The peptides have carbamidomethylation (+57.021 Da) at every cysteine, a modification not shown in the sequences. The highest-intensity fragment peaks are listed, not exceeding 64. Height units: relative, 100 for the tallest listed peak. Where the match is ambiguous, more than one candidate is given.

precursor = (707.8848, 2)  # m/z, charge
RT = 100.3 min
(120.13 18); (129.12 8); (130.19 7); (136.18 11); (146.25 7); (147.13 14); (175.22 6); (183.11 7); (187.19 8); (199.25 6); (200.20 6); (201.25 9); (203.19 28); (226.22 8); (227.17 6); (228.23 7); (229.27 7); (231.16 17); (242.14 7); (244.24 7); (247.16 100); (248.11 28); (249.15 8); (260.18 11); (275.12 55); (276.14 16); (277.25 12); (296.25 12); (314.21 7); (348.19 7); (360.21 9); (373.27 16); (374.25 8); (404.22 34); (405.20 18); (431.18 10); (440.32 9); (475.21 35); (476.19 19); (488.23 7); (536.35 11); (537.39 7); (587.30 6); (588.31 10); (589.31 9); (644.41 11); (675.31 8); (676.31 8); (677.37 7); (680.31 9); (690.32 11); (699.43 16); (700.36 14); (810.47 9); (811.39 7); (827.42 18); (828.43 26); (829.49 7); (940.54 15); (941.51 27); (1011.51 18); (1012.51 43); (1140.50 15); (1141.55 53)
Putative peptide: [+26.0157]-TFEAIQYYLLK, probability 0.85
Calculated monoisotopic mass: 1413.7544 Da | Bonds covered: 10 of 10 | Measured neutral mass: 1413.755 Da
Ions assigned: Imm-F = 120.13, y1-H2O = 129.12, Imm-Y = 136.18, y1 = 147.13, y2-H2O = 242.14, a2 = 247.16, y2 = 260.18, b2 = 275.12, y3 = 373.27, b3 = 404.22, b4 = 475.21, y4 = 536.35, b5 = 588.31, y10++ = 644.41, y5 = 699.43, y6-NH3 = 810.47, y6 = 827.42, y7 = 940.54, y8 = 1011.51, y9 = 1140.50

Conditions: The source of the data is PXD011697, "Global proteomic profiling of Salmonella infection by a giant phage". The sample analysed here came from Salmonella phage SPN3US. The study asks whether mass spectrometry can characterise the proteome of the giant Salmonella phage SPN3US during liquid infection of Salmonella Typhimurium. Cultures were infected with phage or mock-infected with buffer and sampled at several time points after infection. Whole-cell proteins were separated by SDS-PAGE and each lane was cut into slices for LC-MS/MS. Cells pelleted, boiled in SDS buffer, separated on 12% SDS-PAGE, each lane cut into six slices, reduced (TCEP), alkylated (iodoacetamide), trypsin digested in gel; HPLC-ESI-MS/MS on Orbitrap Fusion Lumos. Sample details: material: cells; medium: M9CA medium with glucose. Cleavage enzyme: trypsin. Analysis was carried out on Orbitrap Fusion Lumos. Low-resolution MS/MS; allow 0.5 m/z on fragment masses.